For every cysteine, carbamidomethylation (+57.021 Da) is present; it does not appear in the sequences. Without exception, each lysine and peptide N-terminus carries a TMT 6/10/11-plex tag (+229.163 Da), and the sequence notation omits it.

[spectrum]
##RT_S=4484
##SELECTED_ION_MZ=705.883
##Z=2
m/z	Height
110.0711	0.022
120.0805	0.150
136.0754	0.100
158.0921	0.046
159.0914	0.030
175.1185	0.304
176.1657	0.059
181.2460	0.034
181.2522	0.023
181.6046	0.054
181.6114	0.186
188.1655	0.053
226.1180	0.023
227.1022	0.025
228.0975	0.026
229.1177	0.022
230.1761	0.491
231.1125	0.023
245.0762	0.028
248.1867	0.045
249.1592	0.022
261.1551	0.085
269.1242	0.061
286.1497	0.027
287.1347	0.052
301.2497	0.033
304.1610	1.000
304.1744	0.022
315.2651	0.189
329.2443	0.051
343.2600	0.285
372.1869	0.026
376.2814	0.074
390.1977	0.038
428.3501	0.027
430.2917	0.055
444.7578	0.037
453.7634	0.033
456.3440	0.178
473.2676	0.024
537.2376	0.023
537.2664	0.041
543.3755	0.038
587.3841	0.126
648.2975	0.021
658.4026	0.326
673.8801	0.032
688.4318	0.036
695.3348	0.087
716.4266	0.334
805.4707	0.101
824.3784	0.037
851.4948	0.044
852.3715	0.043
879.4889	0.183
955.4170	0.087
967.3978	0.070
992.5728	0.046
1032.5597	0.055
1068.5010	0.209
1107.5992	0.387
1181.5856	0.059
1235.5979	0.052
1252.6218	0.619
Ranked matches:
1. IIMEYLDER [99%]
Modified residues: only the fixed ones
Molecular formula: C60[13C]4H104N13[15N]O19S
Monoisotopic mass: 1409.7427 Da
Cleavages seen: 8 of 8
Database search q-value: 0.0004
Protein match: Stringent starvation protein A (sspA, P0ACA5)
Location: 74-82
Species: Escherichia coli
Residues whose order the peaks leave open: none
What each peak is: 175.1185 -> y1; 304.1610 -> y2; 695.3348 -> y5; 824.3784 -> y6; 955.4170 -> y7; 1068.5010 -> y8; 343.2600 -> b1; 456.3440 -> b2; 587.3841 -> b3; 716.4266 -> b4; 879.4889 -> b5; 992.5728 -> b6; 1107.5992 -> b7; 158.0921 -> y1-NH3; 286.1497 -> y2-H2O; 287.1347 -> y2-NH3; 315.2651 -> a1; 428.3501 -> a2; 688.4318 -> a4; 851.4948 -> a5; 229.1177 -> int. LD; 245.0762 -> int. DE; 537.2376 -> int. IMEY; 136.0754 -> Imm-Y

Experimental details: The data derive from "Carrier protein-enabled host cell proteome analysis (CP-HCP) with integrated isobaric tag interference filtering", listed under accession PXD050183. Sample organism: Escherichia coli. Conditions of this sample: strain: DH5-alpha; material: cell lysate digest; medium: LB broth. Proteolysis was carried out with trypsin. Recorded with HCD fragmentation (instrument: Orbitrap Fusion).